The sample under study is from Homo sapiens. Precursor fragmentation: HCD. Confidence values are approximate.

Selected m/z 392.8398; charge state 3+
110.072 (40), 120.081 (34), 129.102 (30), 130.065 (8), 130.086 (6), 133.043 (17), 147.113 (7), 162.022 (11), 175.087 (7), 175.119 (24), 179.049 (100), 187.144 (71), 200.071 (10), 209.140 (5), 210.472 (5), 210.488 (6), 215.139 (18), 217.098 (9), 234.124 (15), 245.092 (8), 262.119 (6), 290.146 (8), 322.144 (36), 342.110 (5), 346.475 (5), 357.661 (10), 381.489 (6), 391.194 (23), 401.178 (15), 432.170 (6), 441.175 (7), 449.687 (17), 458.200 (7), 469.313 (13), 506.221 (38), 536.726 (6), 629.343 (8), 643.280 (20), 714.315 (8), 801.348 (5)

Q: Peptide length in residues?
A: The peptide has 10 residues.

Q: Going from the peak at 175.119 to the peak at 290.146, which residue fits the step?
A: Gap of 115.027 observed, consistent with residue mass 115.027 for aspartate (D).

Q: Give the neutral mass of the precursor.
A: Taking the proton mass 1.00728 off the m/z and then multiplying by 3 gives 1175.498 Da.

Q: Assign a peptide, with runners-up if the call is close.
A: NFNSAHDTDR (confident)

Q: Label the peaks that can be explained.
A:
110.072 immonium H
506.221 y4
322.144 y5++
120.081 immonium F
175.119 y1
391.194 y3
643.280 y5
449.687 y8-NH3++
234.124 a2
401.178 y7++
357.661 y6++
290.146 y2
714.315 y6
245.092 b2-NH3
458.200 y8++
262.119 b2
801.348 y7

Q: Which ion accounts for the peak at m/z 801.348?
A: The peak at m/z 801.348 is the ion y7, which here means the last 7 residues (SAHDTDR), charge 1+.

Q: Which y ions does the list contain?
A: y1, y2, y3, y4, y5, y6, y7 and y8.

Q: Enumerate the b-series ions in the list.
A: b2.

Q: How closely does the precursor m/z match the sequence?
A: The mass error is +1.7 ppm, as the calculated m/z is 392.8391.